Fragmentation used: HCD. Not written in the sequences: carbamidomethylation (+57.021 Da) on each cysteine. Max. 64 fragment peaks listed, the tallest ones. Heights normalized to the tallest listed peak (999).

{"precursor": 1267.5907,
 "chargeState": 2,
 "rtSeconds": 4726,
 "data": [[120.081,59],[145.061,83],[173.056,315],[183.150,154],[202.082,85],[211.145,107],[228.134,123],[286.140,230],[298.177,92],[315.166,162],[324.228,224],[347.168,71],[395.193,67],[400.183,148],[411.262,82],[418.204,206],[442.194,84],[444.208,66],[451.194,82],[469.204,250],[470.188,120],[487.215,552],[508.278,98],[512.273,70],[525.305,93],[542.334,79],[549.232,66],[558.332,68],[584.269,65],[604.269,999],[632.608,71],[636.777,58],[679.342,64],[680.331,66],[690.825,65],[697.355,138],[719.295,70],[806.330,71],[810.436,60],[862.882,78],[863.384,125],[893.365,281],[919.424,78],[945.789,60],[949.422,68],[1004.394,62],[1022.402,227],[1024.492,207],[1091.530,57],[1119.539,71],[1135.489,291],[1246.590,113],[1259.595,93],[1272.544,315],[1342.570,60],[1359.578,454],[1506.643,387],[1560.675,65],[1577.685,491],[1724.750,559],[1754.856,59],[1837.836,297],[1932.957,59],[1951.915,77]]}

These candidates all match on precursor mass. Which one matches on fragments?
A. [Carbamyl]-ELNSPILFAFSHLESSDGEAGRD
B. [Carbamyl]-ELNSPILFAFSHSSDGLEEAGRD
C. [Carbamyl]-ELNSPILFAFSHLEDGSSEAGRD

[Carbamyl]-ELNSPILFAFSHLESSDGEAGRD, option A.

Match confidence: 99%
Fragment matches: 120.08 immonium F; 145.06 a1; 173.06 b1; 183.15 int. PI-CO; 202.08 int. NS; 211.15 int. PI; 228.13 int. LN; 286.14 b2; 298.18 int. SPI; 315.17 int. LNS; 324.23 int. PIL; 347.17 y3; 400.18 b3; 411.26 int. SPIL; 418.20 y4; 469.20 b4-H2O; 470.19 b4-NH3; 487.22 b4; 542.33 int. PILFA; 584.27 b5; 604.27 y6; 636.78 y12++; 679.34 b6-H2O; 680.33 b6-NH3; 697.36 b6; 719.30 y7; 806.33 y8; 810.44 b7; 862.88 y16++; 863.38 y16++ iso1; 893.37 y9; 919.42 y17++; 1004.39 y10-H2O; 1022.40 y10; 1024.49 y19++; 1135.49 y11; 1272.54 y12; 1359.58 y13; 1506.64 y14; 1577.69 y15; 1724.75 y16; 1837.84 y17